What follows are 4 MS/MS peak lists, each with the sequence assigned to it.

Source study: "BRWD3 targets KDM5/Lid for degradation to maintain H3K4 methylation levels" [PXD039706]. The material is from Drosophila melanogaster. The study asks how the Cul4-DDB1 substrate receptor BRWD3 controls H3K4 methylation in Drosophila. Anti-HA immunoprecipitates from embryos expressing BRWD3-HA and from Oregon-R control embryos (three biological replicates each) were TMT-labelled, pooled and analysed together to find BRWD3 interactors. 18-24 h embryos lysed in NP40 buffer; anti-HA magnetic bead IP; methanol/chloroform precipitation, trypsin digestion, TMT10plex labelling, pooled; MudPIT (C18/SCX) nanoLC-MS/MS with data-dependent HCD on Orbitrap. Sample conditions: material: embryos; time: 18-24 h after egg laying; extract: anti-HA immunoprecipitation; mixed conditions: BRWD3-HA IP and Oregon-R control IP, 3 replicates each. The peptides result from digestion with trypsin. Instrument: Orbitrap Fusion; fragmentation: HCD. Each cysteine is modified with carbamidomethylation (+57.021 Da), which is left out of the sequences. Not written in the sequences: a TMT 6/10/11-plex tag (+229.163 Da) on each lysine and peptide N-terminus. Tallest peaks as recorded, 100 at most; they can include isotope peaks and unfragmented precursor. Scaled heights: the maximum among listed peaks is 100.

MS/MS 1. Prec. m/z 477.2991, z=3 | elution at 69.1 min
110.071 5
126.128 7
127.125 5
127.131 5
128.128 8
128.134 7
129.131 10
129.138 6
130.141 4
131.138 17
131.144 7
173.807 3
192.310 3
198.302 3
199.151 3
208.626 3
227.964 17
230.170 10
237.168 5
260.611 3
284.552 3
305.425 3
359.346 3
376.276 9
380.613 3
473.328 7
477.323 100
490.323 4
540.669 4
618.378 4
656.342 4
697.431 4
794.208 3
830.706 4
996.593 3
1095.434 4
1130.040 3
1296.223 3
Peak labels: 126.128 reporter, 127.125 reporter, 127.131 reporter, 128.128 reporter, 128.134 reporter, 129.131 reporter, 129.138 reporter, 130.141 reporter, 131.138 reporter, 131.144 reporter, 230.170 intact tag, 237.168 y2++, 376.276 y1+, 473.328 y2+, 490.323 b2+, 618.378 b3+
Best candidate: FIQPLEPK
Probability correct: 95%
Calculated mass: 1428.8746 Da
Matched intensity: 38%
Bond coverage: 4 of 7
Protein match: Titin (sls, Q9I7U4)

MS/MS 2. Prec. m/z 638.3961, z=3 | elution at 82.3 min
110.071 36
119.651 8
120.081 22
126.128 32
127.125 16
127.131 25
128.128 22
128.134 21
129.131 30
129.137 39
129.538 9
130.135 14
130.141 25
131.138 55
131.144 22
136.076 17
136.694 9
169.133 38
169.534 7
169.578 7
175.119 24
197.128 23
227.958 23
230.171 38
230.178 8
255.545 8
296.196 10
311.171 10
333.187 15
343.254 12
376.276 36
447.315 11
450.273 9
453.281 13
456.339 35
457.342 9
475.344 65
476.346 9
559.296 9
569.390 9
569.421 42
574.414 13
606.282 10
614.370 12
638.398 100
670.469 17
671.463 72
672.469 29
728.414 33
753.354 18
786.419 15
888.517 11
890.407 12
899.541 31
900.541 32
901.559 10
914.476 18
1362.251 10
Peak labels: 126.128 reporter, 127.125 reporter, 127.131 reporter, 128.128 reporter, 128.134 reporter, 129.131 reporter, 129.137 reporter, 130.135 reporter, 130.141 reporter, 131.138 reporter, 131.144 reporter, 230.171 intact tag, 296.196 int. PVV, 343.254 b1+, 376.276 y1+, 456.339 b2+, 457.342 b2+ 13C, 475.344 y2+, 476.346 y2+ 13C, 569.421 b3+, 574.414 y3+, 638.398 p+++, 670.469 b4+, 671.463 y4+, 672.469 y4+ 13C, 899.541 b6+, 900.541 b6+ 13C, 901.559 y6+
Best candidate: ILLTNDLTEPVVK
Probability correct: 99%
Calculated mass: 1912.1651 Da
Matched intensity: 65%
Bond coverage: 10 of 12
Protein match: NIF3-like protein 1 (anon-35F/36A, Q9NK57)

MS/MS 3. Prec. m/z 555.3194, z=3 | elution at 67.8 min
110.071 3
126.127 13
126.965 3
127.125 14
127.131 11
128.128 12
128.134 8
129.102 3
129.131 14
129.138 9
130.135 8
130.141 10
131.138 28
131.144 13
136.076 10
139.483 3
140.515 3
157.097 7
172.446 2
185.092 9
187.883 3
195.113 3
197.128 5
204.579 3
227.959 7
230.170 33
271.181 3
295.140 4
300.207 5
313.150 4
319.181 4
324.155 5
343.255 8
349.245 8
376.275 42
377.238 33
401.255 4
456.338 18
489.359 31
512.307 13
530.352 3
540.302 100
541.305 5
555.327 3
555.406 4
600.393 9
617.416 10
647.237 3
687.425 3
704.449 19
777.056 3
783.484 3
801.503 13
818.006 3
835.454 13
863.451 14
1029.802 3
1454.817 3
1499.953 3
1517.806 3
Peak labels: 126.127 reporter, 127.125 reporter, 127.131 reporter, 128.128 reporter, 128.134 reporter, 129.131 reporter, 129.138 reporter, 130.135 reporter, 130.141 reporter, 131.138 reporter, 131.144 reporter, 136.076 imm(Y), 157.097 int. PS-CO, 185.092 int. PS, 195.113 int. PP, 230.170 intact tag, 295.140 int. PSQ-H2O, 313.150 int. PSQ, 324.155 int. PPE, 349.245 a1+, 376.275 y1+, 377.238 b1+, 401.255 y5++, 489.359 y2+, 512.307 a2+, 540.302 b2+, 541.305 b2+ 13C, 600.393 y3-NH3+, 617.416 y3+, 687.425 y4-NH3+, 704.449 y4+, 801.503 y5+, 835.454 a5+, 863.451 b5+
Best candidate: FYPPEPSQLK
Probability correct: 99%
Calculated mass: 1662.9387 Da
Matched intensity: 83%
Bond coverage: 7 of 9

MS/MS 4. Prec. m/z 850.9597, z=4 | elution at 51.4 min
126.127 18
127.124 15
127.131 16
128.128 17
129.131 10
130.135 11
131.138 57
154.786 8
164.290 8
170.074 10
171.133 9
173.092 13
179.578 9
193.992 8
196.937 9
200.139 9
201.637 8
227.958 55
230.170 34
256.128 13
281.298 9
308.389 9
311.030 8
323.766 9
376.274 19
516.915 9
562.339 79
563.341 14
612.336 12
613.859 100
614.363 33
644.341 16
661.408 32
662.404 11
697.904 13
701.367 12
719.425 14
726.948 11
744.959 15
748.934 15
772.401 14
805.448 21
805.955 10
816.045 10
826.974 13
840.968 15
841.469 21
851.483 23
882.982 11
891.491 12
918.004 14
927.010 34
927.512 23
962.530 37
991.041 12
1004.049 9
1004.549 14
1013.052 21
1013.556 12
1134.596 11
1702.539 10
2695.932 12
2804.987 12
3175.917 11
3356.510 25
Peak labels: 126.127 reporter, 127.124 reporter, 127.131 reporter, 128.128 reporter, 129.131 reporter, 130.135 reporter, 131.138 reporter, 173.092 int. AT, 230.170 intact tag, 376.274 y1+, 562.339 y3+, 563.341 y3+ 13C, 613.859 b8++, 614.363 b8++ 13C, 644.341 b4+, 661.408 y4+, 697.904 b10++, 701.367 b5+, 772.401 b6+, 805.448 b12++, 805.955 b12++ 13C, 840.968 b13++, 841.469 b13++ 13C, 882.982 b14-NH3++, 891.491 b14++, 918.004 b15-H2O++, 927.010 b15++, 927.512 b15++ 13C, 962.530 b16++, 1004.049 b17-H2O++, 1004.549 b17-H2O++ 13C, 1013.052 b17++, 1013.556 b17++ 13C
Best candidate: VAEDGAPKPATNATAATATATNEQVGEK
Probability correct: 99%
Calculated mass: 3399.8090 Da
Matched intensity: 66%
Bond coverage: 14 of 27
Protein match: Trailer hitch, isoform H (tral, M9PF20)